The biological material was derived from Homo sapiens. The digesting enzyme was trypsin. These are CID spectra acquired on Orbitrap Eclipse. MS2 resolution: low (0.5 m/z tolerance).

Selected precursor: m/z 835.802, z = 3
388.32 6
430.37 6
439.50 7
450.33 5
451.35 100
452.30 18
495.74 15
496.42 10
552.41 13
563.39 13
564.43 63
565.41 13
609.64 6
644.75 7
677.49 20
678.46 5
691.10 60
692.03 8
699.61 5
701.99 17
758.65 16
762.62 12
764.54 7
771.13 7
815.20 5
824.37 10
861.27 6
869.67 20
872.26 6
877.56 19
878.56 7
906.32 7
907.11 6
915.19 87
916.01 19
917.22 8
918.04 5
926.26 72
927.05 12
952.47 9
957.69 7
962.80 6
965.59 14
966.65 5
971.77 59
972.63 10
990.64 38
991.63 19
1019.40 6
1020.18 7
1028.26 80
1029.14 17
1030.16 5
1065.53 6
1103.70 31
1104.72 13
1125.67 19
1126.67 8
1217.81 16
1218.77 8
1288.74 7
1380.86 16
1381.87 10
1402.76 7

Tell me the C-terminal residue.
Lysine (K).

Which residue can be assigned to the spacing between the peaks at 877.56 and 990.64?
Taking the difference yields 113.08, in agreement with leucine or isoleucine (L/I), residue mass 113.08.

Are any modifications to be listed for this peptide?
Yep: a TMTpro tag on the N-terminus, carbamidomethylation on C10, carbamidomethylation on C12 and a TMTpro tag on K15.

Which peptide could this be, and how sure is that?
[TMTpro]-MINTLILNYC[Carbamidomethyl]QC[Carbamidomethyl]LLK[TMTpro]
Confidence in the match: 0.99

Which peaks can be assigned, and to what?
* 451.35 = y1
* 915.19 = b12++
* 1028.26 = b14++
* 564.43 = y2
* 691.10 = b9++
* 971.77 = b13++
* 990.64 = b6
* 1103.70 = b7
* 677.49 = y3
* 1125.67 = y6
* 991.63 = b6 isotope
* 877.56 = b5
* 452.30 = y1 isotope
* 701.99 = y8++
* 758.65 = y9++
* 1217.81 = b8
* 1380.86 = b9
* 965.59 = y5
* 1104.72 = b7 isotope
* 565.41 = y2 isotope
* 563.39 = y6++
* 552.41 = b7++
* 1381.87 = b9 isotope
* 1126.67 = y6 isotope
* 1218.77 = b8 isotope
* 764.54 = b4
* 771.13 = b10++
* 878.56 = b5 isotope
* 644.75 = y7++
* 1402.76 = y8
* 1288.74 = y7
* 609.64 = b8++
* 966.65 = y5 isotope
* 678.46 = y3 isotope
* 815.20 = y10++

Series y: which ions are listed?
y1, y2, y3, y5, y6, y7, y8, y9 and y10.